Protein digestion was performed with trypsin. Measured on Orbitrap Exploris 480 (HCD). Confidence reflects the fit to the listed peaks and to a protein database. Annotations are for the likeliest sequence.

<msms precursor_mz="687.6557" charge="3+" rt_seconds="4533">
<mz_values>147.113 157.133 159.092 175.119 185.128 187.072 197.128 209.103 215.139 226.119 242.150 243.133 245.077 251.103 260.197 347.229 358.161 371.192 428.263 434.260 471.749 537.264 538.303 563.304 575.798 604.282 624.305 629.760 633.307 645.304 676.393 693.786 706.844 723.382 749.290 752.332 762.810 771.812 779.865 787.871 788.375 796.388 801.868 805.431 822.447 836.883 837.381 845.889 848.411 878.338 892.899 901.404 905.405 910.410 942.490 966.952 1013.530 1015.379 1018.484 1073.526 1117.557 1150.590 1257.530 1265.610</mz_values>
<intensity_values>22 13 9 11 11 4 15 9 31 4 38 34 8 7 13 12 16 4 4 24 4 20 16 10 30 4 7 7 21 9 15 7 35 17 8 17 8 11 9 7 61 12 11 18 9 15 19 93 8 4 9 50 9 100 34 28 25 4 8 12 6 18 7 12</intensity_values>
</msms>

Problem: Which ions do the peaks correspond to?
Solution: 147.113 [y1]; 260.197 [y2]; 347.229 [y3]; 434.260 [y4]; 563.304 [y5]; 676.393 [y6]; 805.431 [y7]; 942.490 [y8]; 471.749 [y8 2+]; 1013.530 [y9]; 1150.590 [y10]; 575.798 [y10 2+]; 1265.610 [y11]; 633.307 [y11 2+]; 706.844 [y12 2+]; 788.375 [y13 2+]; 845.889 [y14 2+]; 910.410 [y15 2+]; 966.952 [y16 2+]; 242.150 [b3]; 371.192 [b4]; 624.305 [y11-H2O 2+]; 779.865 [y13-NH3 2+]; 836.883 [y14-H2O 2+]; 837.381 [y14-NH3 2+]; 157.133 [internal AL-CO]; 185.128 [internal AL]; 209.103 [internal HA]; 215.139 [internal LE-CO]; 243.133 [internal LE]; 245.077 [internal ED]; 358.161 [internal LED]

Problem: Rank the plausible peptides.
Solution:
1. GALEDYFDHAHELESSLK (0.99)

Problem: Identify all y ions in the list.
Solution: y1, y2, y3, y4, y5, y6, y7, y8, y9, y10, y11, y12, y13, y14, y15 and y16.

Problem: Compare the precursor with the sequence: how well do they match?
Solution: The m/z should be 687.6568 in theory, so the error is -1.7 ppm.

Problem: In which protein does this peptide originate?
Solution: UTP--glucose-1-phosphate uridylyltransferase (Pden_2297, A1B4E4), residues 63 to 80.

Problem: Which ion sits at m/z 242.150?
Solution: The peak at m/z 242.150 is the ion b3, which here means the first 3 residues (GAL), charge 1+.